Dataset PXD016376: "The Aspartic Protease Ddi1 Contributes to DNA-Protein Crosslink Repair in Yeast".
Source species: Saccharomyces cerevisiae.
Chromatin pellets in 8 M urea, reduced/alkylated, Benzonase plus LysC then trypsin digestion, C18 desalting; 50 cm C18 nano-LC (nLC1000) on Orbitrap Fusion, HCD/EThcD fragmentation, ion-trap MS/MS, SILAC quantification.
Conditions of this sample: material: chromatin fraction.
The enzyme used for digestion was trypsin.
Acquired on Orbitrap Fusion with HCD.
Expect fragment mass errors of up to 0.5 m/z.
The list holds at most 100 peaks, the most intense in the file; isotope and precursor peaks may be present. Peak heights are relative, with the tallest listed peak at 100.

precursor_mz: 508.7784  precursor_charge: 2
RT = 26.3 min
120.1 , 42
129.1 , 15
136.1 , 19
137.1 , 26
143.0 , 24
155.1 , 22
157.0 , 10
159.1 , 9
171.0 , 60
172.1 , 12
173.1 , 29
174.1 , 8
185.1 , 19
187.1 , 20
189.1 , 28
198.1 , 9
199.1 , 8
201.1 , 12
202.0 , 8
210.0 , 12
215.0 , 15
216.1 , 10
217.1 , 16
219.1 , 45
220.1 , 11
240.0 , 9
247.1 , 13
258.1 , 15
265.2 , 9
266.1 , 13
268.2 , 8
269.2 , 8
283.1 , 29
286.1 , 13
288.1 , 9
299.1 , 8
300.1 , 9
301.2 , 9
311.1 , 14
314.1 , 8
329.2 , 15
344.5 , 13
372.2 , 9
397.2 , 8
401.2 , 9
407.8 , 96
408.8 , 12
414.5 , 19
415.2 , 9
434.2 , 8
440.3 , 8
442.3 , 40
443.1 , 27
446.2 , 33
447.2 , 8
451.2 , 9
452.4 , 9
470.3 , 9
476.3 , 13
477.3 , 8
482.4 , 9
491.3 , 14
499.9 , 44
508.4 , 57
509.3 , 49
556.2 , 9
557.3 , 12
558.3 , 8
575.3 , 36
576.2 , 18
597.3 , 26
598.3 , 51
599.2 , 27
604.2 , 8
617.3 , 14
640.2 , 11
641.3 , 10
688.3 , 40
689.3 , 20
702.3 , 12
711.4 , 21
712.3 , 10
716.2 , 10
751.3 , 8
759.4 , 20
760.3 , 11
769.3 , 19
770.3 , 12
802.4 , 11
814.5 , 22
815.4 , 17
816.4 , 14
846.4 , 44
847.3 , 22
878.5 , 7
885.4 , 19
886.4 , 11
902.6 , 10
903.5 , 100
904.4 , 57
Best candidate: IGSAIEYQK(+8)
How sure: 99%
Runners-up: n/a
Modified residues: a heavy SILAC label on K9; Monoisotopic mass: 1015.5430 Da; Error: -0.7 ppm; Bonds covered: 8 of 8; Protein: Myosin-5 (MYO5, Q04439); Residues: 917-925; Organism: Saccharomyces cerevisiae; Neutral mass: 1015.542 Da; Order not fixed by the main ion series: none
Peak annotations:
136.1  immonium Y
137.1  y1-H2O
143.0  a2
155.1  y1
171.0  b2
240.0  b3-H2O
258.1  b3
265.2  y2-H2O
266.1  y2-NH3
283.1  y2
311.1  b4-H2O
329.2  b4
442.3  b5
446.2  y3
447.2  y3 M+1
452.4  y8++
499.9  precursor-H2O++
575.3  y4
576.2  y4 M+1
688.3  y5
689.3  y5 M+1
759.4  y6
760.3  y6 M+1
846.4  y7
847.3  y7 M+1
885.4  y8-H2O
903.5  y8
904.4  y8 M+1